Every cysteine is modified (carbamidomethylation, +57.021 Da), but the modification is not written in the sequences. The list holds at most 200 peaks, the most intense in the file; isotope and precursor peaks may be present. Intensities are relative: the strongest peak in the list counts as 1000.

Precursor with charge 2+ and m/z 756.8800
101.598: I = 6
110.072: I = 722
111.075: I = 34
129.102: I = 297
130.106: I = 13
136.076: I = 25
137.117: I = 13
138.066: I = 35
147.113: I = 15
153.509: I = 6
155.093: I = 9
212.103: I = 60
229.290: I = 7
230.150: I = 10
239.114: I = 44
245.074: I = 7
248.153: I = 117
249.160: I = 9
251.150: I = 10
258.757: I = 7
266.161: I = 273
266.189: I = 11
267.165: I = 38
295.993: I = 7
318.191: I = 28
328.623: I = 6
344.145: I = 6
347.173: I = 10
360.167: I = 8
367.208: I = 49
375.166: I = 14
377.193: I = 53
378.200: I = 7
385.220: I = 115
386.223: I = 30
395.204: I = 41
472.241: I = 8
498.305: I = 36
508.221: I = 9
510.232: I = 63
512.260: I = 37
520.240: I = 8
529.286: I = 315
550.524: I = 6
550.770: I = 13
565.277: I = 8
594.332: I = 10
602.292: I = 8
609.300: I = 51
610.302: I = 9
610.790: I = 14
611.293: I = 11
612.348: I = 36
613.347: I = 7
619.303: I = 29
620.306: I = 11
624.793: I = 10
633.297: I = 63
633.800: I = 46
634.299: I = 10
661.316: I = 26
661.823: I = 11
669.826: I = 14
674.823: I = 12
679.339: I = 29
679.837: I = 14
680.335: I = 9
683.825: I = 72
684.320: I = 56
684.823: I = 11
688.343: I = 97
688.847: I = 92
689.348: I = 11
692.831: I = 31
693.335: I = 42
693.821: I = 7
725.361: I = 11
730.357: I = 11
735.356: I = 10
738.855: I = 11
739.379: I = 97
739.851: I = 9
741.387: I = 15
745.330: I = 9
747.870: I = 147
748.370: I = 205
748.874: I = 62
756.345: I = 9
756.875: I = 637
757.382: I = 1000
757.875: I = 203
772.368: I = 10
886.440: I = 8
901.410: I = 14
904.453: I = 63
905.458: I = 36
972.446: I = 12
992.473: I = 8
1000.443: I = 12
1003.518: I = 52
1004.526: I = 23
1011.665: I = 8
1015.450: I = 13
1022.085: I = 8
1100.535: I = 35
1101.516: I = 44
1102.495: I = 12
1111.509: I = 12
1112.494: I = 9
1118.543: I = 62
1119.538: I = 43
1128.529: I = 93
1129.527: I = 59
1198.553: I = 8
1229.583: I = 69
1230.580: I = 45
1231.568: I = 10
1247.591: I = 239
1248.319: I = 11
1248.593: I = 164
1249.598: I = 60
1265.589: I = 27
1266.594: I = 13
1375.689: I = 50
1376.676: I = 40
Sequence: HKEDVYENLHTK [almost certain, 99%]
PTMs: none; Theoretical neutral mass: 1511.7369 Da; Error: +5.7 ppm; Explained intensity: 82%; Organism: Homo sapiens
Annotated peaks:
757.382 prec++ M+1
110.072 imm. H
756.875 prec++
129.102 y1-H2O+
266.161 b2+
1247.591 y10+
748.370 prec-NH3++
1248.593 y10+ M+1
747.870 prec-H2O++
248.153 b2-H2O+
385.220 y3+
688.343 y11++
1128.529 b9+
688.847 y11++ M+1
683.825 b11++
1229.583 y10-H2O+
633.297 b10++
904.453 y7+
510.232 b4+
748.874 prec-NH3++ M+1
1118.543 y9+
1249.598 y10+ M+2
1129.527 b9+ M+1
684.320 b11++ M+1
377.193 b3-H2O+
1003.518 y8+
609.300 b5+
1375.689 y11+
367.208 a3+
633.800 b10++ M+1
1230.580 y10-H2O+ M+1
1101.516 y9-NH3+
239.114 internal HT
1119.538 y9+ M+1
395.204 b3+
267.165 b2+ M+1
612.348 y5+
905.458 y7+ M+1
498.305 y4+
1100.535 y9-H2O+
111.075 imm. H M+1
386.223 y3+ M+1
679.339 y11-H2O++
1265.589 b10+
136.076 imm. Y
1004.526 y8+ M+1
147.113 y1+
741.387 y6+
679.837 y11-H2O++ M+1
901.410 b7+
550.770 y9-H2O++
1266.594 b10+ M+1
1015.450 b8+
130.106 y1-H2O+ M+1
1111.509 b9-NH3+
674.823 b11-H2O++
689.348 y11++ M+2
684.823 b11++ M+2
230.150 y2-H2O+
594.332 y5-H2O+
624.793 b10-NH3++
634.299 b10++ M+2
772.368 b6+
251.150 internal LH
680.335 y11-H2O++ M+2
610.302 b5+ M+1
508.221 b8++
472.241 internal KEDV
886.440 y7-H2O+
520.240 internal YENL
613.347 y5+ M+1
344.145 internal EDV

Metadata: The sample analysed here came from Homo sapiens. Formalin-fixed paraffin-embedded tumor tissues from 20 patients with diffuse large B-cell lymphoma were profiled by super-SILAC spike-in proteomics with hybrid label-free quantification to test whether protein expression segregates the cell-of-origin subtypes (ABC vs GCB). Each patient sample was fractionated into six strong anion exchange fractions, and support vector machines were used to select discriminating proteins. The sample: material: formalin-fixed paraffin-embedded tumor tissue; clinical group: diffuse large B-cell lymphoma; mixed: patient tumor and super-SILAC cell line standard; extract: tryptic peptides, strong anion exchange fractionation. The proteins underwent trypsin digestion. Tandem mass spectra were obtained by HCD.